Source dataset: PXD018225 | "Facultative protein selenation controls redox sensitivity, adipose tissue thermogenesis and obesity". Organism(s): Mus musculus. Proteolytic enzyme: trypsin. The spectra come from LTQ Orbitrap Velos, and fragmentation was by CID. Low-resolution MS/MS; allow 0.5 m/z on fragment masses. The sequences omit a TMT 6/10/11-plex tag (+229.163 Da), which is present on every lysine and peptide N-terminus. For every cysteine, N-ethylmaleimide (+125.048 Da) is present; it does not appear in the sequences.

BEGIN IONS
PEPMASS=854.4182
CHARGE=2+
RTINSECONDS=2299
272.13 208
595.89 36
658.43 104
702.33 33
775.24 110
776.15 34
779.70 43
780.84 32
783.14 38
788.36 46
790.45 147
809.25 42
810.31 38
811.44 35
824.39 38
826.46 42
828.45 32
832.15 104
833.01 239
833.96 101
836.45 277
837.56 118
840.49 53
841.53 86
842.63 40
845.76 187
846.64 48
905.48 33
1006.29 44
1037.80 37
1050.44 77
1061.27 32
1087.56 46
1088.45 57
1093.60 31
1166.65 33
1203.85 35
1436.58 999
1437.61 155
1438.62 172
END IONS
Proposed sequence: TLVDNAYSCDPR (good)
Mods: only the fixed ones | Formula: C70[13C]4H115N18[15N]O25S | Calculated monoisotopic mass: 1706.8137 Da | Intensity explained: 41% | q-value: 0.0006 | Source protein: DnaJ homolog subfamily C member 2 (Dnajc2, P54103) | Protein positions: 268-279 | Species: Mus musculus | Measured neutral mass: 1706.822 Da | Order taken from the database: T1-D4, N5-Y7, C9-D10, P11-R12
Fragment annotation: 272.13: y2, 702.33: y5, 1050.44: y8, 658.43: b4, 1093.60: b8, 1436.58: b10, 826.46: b6-NH3, 1437.61: b10 iso1